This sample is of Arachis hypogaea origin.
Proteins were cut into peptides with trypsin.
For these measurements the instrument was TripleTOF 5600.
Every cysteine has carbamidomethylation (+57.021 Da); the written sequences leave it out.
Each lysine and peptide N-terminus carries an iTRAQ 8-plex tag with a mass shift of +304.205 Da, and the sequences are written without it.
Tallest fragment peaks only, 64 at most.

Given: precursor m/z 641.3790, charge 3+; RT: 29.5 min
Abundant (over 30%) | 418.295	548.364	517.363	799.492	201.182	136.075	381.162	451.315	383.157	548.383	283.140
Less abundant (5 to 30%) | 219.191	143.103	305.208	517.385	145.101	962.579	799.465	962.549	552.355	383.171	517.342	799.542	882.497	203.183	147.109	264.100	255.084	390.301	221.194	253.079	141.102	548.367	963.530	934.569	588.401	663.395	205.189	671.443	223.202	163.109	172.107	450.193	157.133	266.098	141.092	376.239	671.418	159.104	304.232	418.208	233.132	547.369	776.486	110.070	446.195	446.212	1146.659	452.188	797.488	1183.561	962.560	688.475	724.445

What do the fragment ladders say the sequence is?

The 3+ precursor ion, m/z 641.3790, has neutral mass 1921.115 Da.

y ions, from the C-terminus, starting at water plus a proton (19.018):
y1 451.315: +432.297 = K(+304.21)
y2 548.367: +97.052 = P
y3 663.395: +115.028 = D
y4 776.486: +113.091 = L/I
The whole peptide (MH+) lies 1145.64 above the last y ion, matching an unresolved gap

b series, N-terminal residue first, counted from a proton (1.007):
b1 418.295: +417.288 = L/I with the terminal +304.21
b2 517.363: +99.068 = V
b4 671.443: +154.080 = a gap that may be G + P (this step gives no order)
b5 799.492: +128.049 = Q
b6 962.560: +163.068 = Y

b 962.560 plus y 776.486 differs from the neutral mass plus two protons by 184.08 = a gap that may be P + S (this step gives no order)

Result: LV<gap 154.080>QY<gap 184.08>LDPK, incomplete where a mass is shown. Any L could be I.

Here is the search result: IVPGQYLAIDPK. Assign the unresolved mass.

154.080 Da is PG, whose residues add up to 154.074.
184.08 Da is LA, whose residues add up to 184.121.
Whole peptide: calculated 1921.150 Da, measured 1921.115.

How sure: confident, 99%
Peak annotations:
- 136.075: immonium Y
- 283.140: internal PGQ
- 390.301: a1
- 418.295: b1
- 451.315: y1
- 517.363: b2
- 548.367: y2
- 663.395: y3
- 671.443: b4
- 776.486: y4
- 799.492: b5
- 962.560: b6